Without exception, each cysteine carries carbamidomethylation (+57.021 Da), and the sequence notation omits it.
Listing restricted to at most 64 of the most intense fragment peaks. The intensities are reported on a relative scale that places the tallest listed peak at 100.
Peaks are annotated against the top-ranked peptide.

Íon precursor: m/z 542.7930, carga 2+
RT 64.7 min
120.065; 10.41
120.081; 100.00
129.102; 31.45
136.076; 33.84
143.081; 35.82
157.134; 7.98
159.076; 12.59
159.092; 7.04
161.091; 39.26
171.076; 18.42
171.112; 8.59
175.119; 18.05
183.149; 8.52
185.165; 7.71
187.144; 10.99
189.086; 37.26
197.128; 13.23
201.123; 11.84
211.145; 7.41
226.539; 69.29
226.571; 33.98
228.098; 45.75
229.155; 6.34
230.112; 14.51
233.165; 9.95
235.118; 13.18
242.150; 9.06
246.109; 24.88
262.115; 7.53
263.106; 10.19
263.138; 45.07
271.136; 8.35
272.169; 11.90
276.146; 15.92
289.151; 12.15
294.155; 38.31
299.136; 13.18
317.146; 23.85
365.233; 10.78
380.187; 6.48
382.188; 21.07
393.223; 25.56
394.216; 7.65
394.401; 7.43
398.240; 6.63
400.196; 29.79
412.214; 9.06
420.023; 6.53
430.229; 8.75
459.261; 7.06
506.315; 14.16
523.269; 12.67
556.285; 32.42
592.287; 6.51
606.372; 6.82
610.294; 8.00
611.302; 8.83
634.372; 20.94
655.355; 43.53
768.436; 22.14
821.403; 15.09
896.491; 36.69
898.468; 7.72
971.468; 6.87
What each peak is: 120.081 = imm(F), 228.098 = b3-H2O, 263.138 = y2, 655.355 = y6, 161.091 = a2, 294.155 = int GVH, 189.086 = b2, 896.491 = y9, 556.285 = y5, 400.196 = y3, 393.223 = int VGVH, 246.109 = b3, 317.146 = b4, 768.436 = y7, 382.188 = y3-H2O, 171.076 = b2-H2O, 230.112 = int TGA, 235.118 = int HP, 299.136 = b4-H2O, 159.076 = int TG, 289.151 = a4, 242.150 = int GAL, 412.214 = b5-H2O, 430.229 = b5
Proposed sequence: STGALVGVHPF (firm)
Modifications: none
Formula: C50H77N13O14
Calculated monoisotopic mass: 1083.5713 Da
Explained intensity: 55%
Protein's organism: Fervidobacterium changbaicum
Neutral mass: 1083.571 Da
Termini: one end was not made by the enzyme
Order not shown by the fragments: S1-T2, G7-V8, P10-F11

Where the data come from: Species: Fervidobacterium changbaicum. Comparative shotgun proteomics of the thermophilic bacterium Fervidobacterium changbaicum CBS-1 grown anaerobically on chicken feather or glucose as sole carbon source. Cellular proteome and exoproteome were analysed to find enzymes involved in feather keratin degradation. Experimental condition: strain: CBS-1; genome: CP026721. Proteins were subjected to digestion with trypsin. Instrument used: Orbitrap Exploris 480.